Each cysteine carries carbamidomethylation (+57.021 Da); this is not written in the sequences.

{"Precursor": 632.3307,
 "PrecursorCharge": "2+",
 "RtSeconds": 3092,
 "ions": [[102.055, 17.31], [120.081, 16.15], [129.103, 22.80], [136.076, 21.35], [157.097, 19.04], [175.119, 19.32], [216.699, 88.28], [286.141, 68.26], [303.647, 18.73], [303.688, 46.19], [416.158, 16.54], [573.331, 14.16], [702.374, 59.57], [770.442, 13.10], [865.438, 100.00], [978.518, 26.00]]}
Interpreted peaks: y1 +R = 175.119, y5 = 573.331, y6 +E = 702.374, y7 +Y = 865.438, y8 +I = 978.518, b2 +VG = 157.097, b3 +E = 286.141, a2 = 129.103, immonium E = 102.055, immonium Y = 136.076
Likeliest peptide: VGEIYEAEVVR
Assignment confidence: confident, 99%
Modifications: none; Monoisotopic mass: 1262.6507 Da; Precursor mass error: -3.0 ppm; Matched intensity: 65%; Precursor neutral mass: 1262.647 Da; Order not shown by the fragments: V1-G2, A7-V10

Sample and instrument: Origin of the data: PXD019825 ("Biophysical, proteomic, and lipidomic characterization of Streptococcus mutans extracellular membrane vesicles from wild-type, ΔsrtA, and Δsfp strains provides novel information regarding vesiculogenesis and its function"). Sample from Streptococcus mutans serotype C. Recorded for this sample: material: cytoplasmic membrane; medium: Terleckyj defined medium; genotype: wild type. Protein digestion was performed with trypsin. For these measurements the instrument was Q Exactive HF.